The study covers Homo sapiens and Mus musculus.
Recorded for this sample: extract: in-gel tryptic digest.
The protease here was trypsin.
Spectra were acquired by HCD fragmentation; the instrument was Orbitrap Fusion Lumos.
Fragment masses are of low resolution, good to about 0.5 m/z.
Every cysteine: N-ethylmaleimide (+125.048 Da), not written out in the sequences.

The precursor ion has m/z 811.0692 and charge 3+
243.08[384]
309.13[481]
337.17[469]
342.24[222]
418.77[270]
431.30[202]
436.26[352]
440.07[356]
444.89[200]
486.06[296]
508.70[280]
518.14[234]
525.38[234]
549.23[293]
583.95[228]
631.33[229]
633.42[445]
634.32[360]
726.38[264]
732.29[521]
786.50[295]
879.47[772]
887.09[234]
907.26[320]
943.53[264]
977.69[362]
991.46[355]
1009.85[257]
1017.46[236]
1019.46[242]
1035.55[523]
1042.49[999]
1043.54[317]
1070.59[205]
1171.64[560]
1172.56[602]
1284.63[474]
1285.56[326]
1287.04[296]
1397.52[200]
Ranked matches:
1. [+42.0106]-FFVLNNEAGLLEYFVNEQSR | good
Formula: C112H163N27O34
Calculated mass: 2430.1856 Da
Precursor error: +0.1 ppm
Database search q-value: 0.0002
Measured neutral mass: 2430.186 Da
Order taken from the database: F1-F2, N5-A8, N16-R20
Peaks accounted for: 1042.49 (y8); 879.47 (y7); 1171.64 (y9); 732.29 (y6); 309.13 (a2); 1284.63 (y10); 337.17 (b2); 633.42 (y5); 977.69 (b8); 436.26 (b3); 1285.56 (y10 isotope); 1043.54 (y8 isotope); 549.23 (b4); 1017.46 (b9-NH3); 631.33 (b11++); 1397.52 (y11)